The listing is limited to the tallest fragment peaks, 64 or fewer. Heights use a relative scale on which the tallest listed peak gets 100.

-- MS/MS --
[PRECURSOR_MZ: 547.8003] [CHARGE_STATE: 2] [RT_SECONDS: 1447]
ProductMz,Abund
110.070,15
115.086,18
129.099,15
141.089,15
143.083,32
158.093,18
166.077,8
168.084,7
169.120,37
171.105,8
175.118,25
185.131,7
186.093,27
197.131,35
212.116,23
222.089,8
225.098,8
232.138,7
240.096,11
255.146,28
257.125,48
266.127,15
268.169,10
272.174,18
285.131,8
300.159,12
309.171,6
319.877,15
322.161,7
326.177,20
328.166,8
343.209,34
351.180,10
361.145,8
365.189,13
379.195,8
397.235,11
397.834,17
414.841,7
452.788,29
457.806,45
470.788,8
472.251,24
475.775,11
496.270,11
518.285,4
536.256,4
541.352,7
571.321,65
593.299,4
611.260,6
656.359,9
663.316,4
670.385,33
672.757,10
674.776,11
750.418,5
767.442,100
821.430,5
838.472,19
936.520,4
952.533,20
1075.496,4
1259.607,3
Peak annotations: 115.086 [a2] | 143.083 [b2] | 158.093 [y1-17] | 175.118 [y1] | 240.096 [b3-17] | 255.146 [y2-17] | 257.125 [b3] | 272.174 [y2] | 326.177 [y3-17] | 328.166 [b4] | 343.209 [y3] | 472.251 [y4] | 571.321 [y5] | 670.385 [y6] | 750.418 [y7-17] | 767.442 [y7] | 838.472 [y8] | 952.533 [y9]
Peptide call: AANAPVVEAPR
Confidence: firm, 99%
Other candidates: none in contention
Molecular formula: C47H79N15O15
Monoisotopic mass: 1093.5880 Da
Share of listed intensity explained: 49%
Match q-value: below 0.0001
From protein: 3-oxoacyl-(Acyl-carrier-protein) synthase (Cgl2495, Q8NMS0)
Location: 2320-2330
Protein's organism: Corynebacterium glutamicum
Precursor neutral mass: 1093.586 Da
Order taken from the database: none

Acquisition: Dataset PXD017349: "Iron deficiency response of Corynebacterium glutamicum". The biological source of the sample is Corynebacterium glutamicum ATCC 13032. The sample: strain: ATCC 13032; genotype: wild type; material: cells; medium: glucose minimal medium; time: late exponential phase; treatment: regular iron; dose: 36 µM iron. Enzymatic digestion was performed using trypsin. Instrument for these spectra: TripleTOF 6600.